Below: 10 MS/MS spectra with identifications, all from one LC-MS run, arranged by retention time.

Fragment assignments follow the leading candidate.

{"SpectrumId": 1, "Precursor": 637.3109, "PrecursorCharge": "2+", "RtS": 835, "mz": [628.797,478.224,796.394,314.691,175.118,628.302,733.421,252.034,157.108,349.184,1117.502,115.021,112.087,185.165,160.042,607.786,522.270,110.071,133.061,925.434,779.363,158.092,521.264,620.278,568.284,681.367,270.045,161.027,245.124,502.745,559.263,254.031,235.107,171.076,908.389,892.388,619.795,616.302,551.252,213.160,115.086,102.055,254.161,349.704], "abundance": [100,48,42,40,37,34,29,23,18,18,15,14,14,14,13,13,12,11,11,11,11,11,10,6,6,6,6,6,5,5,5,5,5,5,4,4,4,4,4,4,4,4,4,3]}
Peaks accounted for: y(1) +R (175.118), y(3) +SS (349.184), y(4) +E (478.224), y(8) (892.388), y(10) +PQ (1117.502), y(10)^2 (559.263), b(2) +RP (254.161), b(5) +QGE (568.284), b(6) +L (681.367), b(7) +D (796.394), b(8) +E (925.434), y(1)-H2O (157.108), y(1)-NH3 (158.092), y(2)-NH3 (245.124), b(5)-NH3 (551.252), b(7)-NH3 (779.363), precursor-H2O^2 (628.302), precursor-NH3^2 (628.797), imm(E) (102.055), imm(R-NH3) (112.087)
Leading candidate: RPQGELDESSR
Estimated confidence: 0.99
Explained intensity: 61%
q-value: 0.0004

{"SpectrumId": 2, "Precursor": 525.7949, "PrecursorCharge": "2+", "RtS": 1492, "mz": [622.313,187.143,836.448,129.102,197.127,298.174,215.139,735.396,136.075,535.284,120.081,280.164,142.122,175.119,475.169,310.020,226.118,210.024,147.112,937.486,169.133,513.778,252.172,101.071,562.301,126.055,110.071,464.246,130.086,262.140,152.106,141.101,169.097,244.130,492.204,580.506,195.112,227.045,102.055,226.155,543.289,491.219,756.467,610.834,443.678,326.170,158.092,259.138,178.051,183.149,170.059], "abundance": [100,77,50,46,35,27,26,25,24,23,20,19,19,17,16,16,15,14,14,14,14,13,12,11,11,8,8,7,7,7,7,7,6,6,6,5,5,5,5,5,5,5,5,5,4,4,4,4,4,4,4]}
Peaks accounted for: y(1) +R (175.119), y(4) +STT (464.246), y(5) +A (535.284), y(6) +S (622.313), y(7) +I (735.396), y(8) +T (836.448), y(9) +T (937.486), b(2) +LT (215.139), y(1)-NH3 (158.092), y(2)-NH3 (259.138), b(2)-H2O (197.127), b(3)-H2O (298.174), a(2) (187.143)
Leading candidate: LTTISASTTR
Estimated confidence: 0.99
Explained intensity: 51%
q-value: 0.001

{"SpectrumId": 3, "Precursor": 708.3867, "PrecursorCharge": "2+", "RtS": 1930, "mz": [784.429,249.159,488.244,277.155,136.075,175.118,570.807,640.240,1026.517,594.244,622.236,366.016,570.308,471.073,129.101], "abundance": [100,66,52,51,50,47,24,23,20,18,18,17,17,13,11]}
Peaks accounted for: y(1) +R (175.118), y(4) +PTD (488.244), y(7) +PAK (784.429), y(9) +NQ (1026.517), y(10)^2 +L (570.308), b(2) +YL (277.155), a(2) (249.159), imm(Y) (136.075)
Leading candidate: YLLNQPAKPTDR
Estimated confidence: 0.90
Explained intensity: 77%
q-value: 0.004

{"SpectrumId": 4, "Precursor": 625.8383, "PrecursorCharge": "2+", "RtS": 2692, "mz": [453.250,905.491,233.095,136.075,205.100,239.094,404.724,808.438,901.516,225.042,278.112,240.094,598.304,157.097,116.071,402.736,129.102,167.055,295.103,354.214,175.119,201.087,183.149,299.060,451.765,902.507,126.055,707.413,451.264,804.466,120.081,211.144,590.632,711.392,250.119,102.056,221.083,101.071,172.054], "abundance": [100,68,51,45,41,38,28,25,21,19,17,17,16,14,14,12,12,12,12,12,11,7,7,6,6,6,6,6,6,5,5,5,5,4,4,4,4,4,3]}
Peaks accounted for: y(1) +R (175.119), y(6) (598.304), y(7) +L (711.392), y(8) +P (808.438), y(8)^2 (404.724), y(9) +P (905.491), y(9)^2 (453.250), b(2) +TM (233.095), a(2) (205.100), int IP-CO (183.149), int IP (211.144)
Leading candidate: TMIPPLSAAGHR
Estimated confidence: 0.99
Explained intensity: 53%
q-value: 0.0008

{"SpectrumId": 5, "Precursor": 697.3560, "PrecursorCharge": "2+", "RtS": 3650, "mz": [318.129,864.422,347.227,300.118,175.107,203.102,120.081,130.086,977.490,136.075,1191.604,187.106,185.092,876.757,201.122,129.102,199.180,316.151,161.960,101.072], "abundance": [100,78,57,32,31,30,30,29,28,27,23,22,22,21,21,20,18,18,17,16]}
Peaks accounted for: y(3) +SLK (347.227), y(8) (864.422), y(11) +DVL (1191.604), b(2) +TT (203.102), b(3) +D (318.129), y(1)-H2O (129.102), y(1)-NH3 (130.086), b(2)-H2O (185.092), b(3)-H2O (300.118), a(2) (175.107), int VS (187.106), int LS (201.122), int TDV (316.151)
Leading candidate: TTDVLSDTDVSLK
Estimated confidence: 0.90
Explained intensity: 75%
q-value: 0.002

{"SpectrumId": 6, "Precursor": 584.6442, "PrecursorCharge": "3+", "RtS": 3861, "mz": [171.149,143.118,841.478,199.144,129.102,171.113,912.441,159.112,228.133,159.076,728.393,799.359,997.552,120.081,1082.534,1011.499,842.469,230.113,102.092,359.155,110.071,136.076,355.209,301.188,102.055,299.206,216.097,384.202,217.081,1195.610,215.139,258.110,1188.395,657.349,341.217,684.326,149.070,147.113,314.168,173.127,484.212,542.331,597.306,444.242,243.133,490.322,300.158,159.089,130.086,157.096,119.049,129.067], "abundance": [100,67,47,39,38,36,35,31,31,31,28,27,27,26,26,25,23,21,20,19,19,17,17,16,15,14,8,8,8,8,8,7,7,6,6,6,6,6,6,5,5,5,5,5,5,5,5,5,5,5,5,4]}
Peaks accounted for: y(1) +K (147.113), y(3) +HA (355.209), y(6) +EEA (684.326), y(7) +D (799.359), y(8) +L (912.441), y(9) +V (1011.499), y(10) +A (1082.534), y(11) +L (1195.610), b(2) +VV (199.144), y(1)-H2O (129.102), y(1)-NH3 (130.086), a(2) (171.149), int TGA (230.113), int GAE (258.110), int AEL (314.168), int TGAE (359.155), imm(E) (102.055), imm(H) (110.071)
Leading candidate: VVTGAELAVLDEEAHAK
Estimated confidence: 0.99
Explained intensity: 44%
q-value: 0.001

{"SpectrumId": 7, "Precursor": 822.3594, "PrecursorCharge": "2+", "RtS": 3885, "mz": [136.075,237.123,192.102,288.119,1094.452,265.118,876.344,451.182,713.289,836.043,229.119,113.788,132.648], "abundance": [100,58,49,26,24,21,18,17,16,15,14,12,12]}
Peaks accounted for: y(6) (713.289), y(7) +Y (876.344), y(9) +AF (1094.452), b(2) +YT (265.118), b(4) +GE (451.182), a(2) (237.123), int EV (229.119), int TGE (288.119), imm(Y) (136.075)
Leading candidate: YTGEVAFYC[+57.0215]YGEGK
Estimated confidence: 0.90
Explained intensity: 77%
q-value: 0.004

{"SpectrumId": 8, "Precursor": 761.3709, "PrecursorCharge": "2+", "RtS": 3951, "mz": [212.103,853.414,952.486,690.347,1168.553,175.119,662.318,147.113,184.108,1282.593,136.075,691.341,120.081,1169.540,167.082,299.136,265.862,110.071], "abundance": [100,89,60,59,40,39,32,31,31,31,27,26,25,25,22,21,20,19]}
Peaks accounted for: y(1) +R (175.119), y(5) (690.347), y(6) +Y (853.414), y(7) +V (952.486), y(9) +SE (1168.553), y(10) +N (1282.593), imm(Y) (136.075)
Leading candidate: AAPNSEVYEC[+57.0215]LIR
Estimated confidence: 0.99
Explained intensity: 50%
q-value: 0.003

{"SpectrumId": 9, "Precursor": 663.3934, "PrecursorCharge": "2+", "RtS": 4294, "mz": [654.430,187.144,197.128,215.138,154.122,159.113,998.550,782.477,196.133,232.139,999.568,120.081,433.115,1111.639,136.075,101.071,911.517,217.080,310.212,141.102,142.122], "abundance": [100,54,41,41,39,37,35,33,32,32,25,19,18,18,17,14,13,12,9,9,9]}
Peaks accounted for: y(2) +GR (232.139), y(6) (654.430), y(7) +Q (782.477), y(8) +E (911.517), y(9) +S (998.550), y(10) +L (1111.639), b(2) +IT (215.138), b(2)-H2O (197.128), b(3)-H2O (310.212), a(2) (187.144), int SE (217.080), imm(Q) (101.071)
Leading candidate: ITLSEQPVLIGR
Estimated confidence: 0.99
Explained intensity: 66%
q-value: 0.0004

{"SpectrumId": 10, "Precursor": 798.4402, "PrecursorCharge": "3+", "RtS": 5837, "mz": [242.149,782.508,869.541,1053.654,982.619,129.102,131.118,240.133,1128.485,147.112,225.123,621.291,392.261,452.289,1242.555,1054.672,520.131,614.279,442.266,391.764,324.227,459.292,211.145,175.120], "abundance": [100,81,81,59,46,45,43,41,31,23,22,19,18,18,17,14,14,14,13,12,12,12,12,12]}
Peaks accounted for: y(1) +K (147.112), y(4) +QLA (459.292), y(7) +PLL (782.508), y(7)^2 (391.764), y(8) +S (869.541), y(9) +I (982.619), y(10) +A (1053.654), b(2) +LQ (242.149), b(10) (1128.485), b(11)^2 +I (621.291), y(1)-H2O (129.102), y(4)-NH3 (442.266), b(2)-NH3 (225.123), int PL (211.145), int PAA (240.133), int PLL (324.227), int C[+57.0215]DDE (520.131)
Leading candidate: LQC[+57.0215]DDEKPAAIVAISPLLQLAK
Estimated confidence: 0.90
Explained intensity: 82%
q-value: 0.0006

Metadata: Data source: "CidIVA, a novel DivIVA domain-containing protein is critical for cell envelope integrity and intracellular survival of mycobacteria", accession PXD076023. The study examines the function of DivIVA-domain proteins of Mycobacterium smegmatis, here the interaction partners of Msm5083 in lipid biogenesis. Anti-FLAG immunoprecipitates from a strain expressing 3XFLAG-tagged Msm5083 and from a control strain carrying the empty 3XFLAG vector, both grown 12 h, were compared in four biological replicates each. Sample details: organism: Mycobacterium smegmatis; material: cell lysate immunoprecipitate; treatment: anti-FLAG pull-down; time: 12 h growth. Proteins were subjected to digestion with trypsin. Mass spectrometer orbitrap, fragmentation HCD.